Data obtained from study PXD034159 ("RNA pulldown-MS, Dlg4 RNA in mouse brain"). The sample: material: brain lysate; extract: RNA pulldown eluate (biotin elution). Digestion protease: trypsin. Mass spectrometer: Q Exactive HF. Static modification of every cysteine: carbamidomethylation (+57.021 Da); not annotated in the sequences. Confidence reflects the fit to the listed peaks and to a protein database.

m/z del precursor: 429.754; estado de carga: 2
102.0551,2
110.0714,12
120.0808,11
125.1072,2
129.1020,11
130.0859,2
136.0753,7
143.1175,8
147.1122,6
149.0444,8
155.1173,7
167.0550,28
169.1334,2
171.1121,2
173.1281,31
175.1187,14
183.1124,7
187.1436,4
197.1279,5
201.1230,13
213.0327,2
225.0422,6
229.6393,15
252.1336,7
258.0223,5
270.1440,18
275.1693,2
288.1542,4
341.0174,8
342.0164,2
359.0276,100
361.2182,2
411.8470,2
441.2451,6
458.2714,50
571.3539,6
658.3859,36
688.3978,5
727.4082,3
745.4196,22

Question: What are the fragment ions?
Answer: {"175.1187": "y1+ +R", "361.2182": "y3+ +VS", "458.2714": "y4+ +P", "229.6393": "y4++", "571.3539": "y5+ +L", "658.3859": "y6+ +S", "745.4196": "y7+ +S", "201.1230": "b2+ +LS", "288.1542": "b3+ +S", "441.2451": "y4-NH3+", "727.4082": "y7-H2O+", "183.1124": "b2-H2O+", "270.1440": "b3-H2O+", "173.1281": "a2+", "169.1334": "PV-CO internal", "197.1279": "PV internal"}

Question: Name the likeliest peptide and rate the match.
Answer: LSSLPVSR [firm]

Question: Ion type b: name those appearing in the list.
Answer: b2 and b3.